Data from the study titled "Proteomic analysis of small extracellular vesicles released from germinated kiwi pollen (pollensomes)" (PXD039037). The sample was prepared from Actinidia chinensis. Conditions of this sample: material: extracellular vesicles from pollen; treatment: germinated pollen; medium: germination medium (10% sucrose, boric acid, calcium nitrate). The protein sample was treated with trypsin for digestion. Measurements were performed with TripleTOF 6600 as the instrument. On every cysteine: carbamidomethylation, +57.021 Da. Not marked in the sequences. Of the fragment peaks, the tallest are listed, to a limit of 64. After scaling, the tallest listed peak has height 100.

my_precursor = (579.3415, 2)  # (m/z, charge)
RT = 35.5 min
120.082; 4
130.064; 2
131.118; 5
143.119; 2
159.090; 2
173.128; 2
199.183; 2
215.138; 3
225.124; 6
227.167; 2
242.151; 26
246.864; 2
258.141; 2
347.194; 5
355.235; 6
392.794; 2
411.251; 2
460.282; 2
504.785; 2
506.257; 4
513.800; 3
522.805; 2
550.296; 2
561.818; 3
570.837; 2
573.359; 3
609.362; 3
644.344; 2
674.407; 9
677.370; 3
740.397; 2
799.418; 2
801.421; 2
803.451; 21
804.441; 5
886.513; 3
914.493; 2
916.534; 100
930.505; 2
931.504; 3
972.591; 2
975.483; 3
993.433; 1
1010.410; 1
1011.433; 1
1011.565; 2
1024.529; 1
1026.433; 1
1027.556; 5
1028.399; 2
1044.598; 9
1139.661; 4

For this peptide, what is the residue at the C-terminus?
Residue: lysine (K).

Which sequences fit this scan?
LQLETLLAEK
Chance of being right: 99%

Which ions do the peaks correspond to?
347.194 (y3); 460.282 (y4); 573.359 (y5); 674.407 (y6); 803.451 (y7); 916.534 (y8); 1044.598 (y9); 522.805 (y9^2); 242.151 (b2); 355.235 (b3); 1011.565 (b9); 258.141 (y2-H2O); 1027.556 (y9-NH3); 513.800 (y9-H2O^2); 225.124 (b2-NH3); 570.837 (parent-NH3^2); 215.138 (internal TL)

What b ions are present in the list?
b2, b3 and b9.

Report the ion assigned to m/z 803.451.
Peak at m/z 803.451, assigned y7: the last 7 residues (ETLLAEK), charge 1+.